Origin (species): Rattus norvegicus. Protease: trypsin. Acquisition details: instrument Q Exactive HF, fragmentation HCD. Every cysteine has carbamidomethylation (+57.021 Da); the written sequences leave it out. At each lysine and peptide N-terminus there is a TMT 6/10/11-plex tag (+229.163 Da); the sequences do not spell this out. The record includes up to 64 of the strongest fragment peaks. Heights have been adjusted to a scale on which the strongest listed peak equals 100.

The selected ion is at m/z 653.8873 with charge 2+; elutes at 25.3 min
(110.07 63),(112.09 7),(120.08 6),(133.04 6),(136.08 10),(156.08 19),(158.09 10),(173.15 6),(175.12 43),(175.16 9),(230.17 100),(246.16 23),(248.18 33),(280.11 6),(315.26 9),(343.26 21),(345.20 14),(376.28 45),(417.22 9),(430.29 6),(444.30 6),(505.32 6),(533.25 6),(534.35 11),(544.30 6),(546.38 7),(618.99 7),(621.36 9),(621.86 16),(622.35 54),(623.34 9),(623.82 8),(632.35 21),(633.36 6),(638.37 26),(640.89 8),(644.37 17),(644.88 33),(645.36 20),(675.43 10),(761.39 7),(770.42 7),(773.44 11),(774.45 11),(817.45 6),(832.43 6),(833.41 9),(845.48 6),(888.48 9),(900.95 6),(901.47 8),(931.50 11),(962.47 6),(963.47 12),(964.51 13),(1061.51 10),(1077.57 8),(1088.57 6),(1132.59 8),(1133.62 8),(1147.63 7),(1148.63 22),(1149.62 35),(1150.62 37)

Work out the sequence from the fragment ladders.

Since the precursor at m/z 653.8873 has charge 2+, its neutral mass is 1305.760 Da.

y series from the C-terminal end, starting value H2O + H+ (19.018):
y1 376.28: +357.26 = K(+229.16)
y3 546.38: +170.10 = a gap (could be A + V, or G + L/I, in either order)
y4 675.43: +129.05 = E
y 964.51: +289.08 = a gap (could be C(+57.02) + E, in either order)
Between the last y ion and the whole peptide (MH+): 342.26 = L/I with the terminal +229.16

Reading from the N-terminal end, the b series starts at a proton (1.007):
b1 343.26: +342.25 = L/I with the terminal +229.16
b2 430.29: +87.03 = S
b4 632.35: +202.06 = a gap (could be A + M, or D + S, in either order)
b5 761.39: +129.04 = E
b6 832.43: +71.04 = A
b7 931.50: +99.07 = V
Step from the last b ion to MH+ less water: 357.26 = K(+229.16)

Together the steps give LS[202.06 Da]EAVK, with each open stretch written as its mass. Each L may be isoleucine.

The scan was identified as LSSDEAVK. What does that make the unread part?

202.06 = SD (calculated 202.059)
Total: 1305.755 Da calculated, 1305.760 Da from the precursor.

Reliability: 99%
Explained peaks: 376.28 y1+; 546.38 y3+; 675.43 y4+; 964.51 y7+; 343.26 b1+; 430.29 b2+; 632.35 b4+; 761.39 b5+; 832.43 b6+; 931.50 b7+; 315.26 a1+; 644.88 parent-H2O++; 230.17 cleaved tag